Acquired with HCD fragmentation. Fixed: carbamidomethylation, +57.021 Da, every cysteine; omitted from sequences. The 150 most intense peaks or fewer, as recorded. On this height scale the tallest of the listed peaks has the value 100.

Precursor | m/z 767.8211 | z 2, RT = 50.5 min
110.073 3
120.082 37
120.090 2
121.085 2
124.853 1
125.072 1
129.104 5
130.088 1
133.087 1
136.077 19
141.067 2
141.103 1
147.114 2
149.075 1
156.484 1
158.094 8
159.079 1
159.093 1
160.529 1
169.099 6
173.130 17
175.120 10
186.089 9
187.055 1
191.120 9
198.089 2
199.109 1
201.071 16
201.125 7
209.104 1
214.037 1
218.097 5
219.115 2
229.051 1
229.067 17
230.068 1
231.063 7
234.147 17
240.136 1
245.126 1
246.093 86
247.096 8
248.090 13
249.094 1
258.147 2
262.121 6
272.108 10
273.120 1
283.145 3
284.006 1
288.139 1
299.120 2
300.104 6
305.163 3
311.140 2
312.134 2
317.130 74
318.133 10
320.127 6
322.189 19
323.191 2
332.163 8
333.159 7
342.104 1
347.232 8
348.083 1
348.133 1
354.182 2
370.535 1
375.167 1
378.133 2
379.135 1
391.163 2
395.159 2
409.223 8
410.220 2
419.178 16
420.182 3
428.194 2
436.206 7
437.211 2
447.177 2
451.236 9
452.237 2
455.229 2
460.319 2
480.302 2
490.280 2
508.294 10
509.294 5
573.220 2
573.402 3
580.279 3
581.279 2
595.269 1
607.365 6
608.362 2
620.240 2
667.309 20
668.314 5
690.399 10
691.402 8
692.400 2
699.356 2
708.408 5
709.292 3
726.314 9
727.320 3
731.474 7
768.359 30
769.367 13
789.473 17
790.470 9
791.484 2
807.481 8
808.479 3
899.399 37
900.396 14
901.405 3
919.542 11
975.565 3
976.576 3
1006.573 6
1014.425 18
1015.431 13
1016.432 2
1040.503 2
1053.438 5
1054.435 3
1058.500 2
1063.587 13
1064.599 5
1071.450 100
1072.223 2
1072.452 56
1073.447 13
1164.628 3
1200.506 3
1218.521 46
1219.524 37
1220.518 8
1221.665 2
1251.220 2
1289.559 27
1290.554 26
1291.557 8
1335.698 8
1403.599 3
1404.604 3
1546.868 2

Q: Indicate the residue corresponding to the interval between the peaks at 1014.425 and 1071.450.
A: The two peaks differ by 57.025; this matches glycine (G), residue mass 57.021.

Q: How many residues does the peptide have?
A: 13 amino acid residues.

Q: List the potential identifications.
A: MNAFGDMTSEEFR
Estimated confidence: secure
Alternative assignments: none found

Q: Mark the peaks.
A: y1 +R = 175.120 | y2 +F = 322.189 | y3 +E = 451.236 | y4 +E = 580.279 | y5 +S = 667.309 | y7 +MT = 899.399 | y8 +D = 1014.425 | y9 +G = 1071.450 | y10 +F = 1218.521 | y11 +A = 1289.559 | y12 +N = 1403.599 | b2 +MN = 246.093 | b3 +A = 317.130 | y1-NH3 = 158.094 | y2-NH3 = 305.163 | y9-H2O = 1053.438 | y10-H2O = 1200.506 | b2-NH3 = 229.067 | b3-H2O = 299.120 | b3-NH3 = 300.104 | b4-NH3 = 447.177 | a2 = 218.097 | NA internal = 186.089 | AF-CO internal = 191.120 | AF internal = 219.115 | TSE internal = 318.133 | FGD internal = 320.127 | NAF internal = 333.159 | AFGD internal = 391.163 | imm F = 120.082 | imm F 13C = 121.085 | b2-NH3 13C = 230.068 | b2 13C = 247.096 | y2 13C = 323.191 | y3 13C = 452.237 | y4 13C = 581.279 | y5 13C = 668.314 | y7 13C = 900.396 | y7 13C2 = 901.405 | y8 13C = 1015.431 | y8 13C2 = 1016.432 | y9-H2O 13C = 1054.435 | y9 13C = 1072.452 | y9 13C2 = 1073.447 | y10 13C = 1219.524 | y10 13C2 = 1220.518 | y11 13C = 1290.554 | y11 13C2 = 1291.557 | y12 13C = 1404.604

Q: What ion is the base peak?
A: Peak m/z 1071.450 -> y9: the last 9 residues (GDMTSEEFR), charge 1+.

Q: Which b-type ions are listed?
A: b2 and b3.

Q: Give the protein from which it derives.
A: Procathepsin L (CTSL, P07711), residues 77 to 89.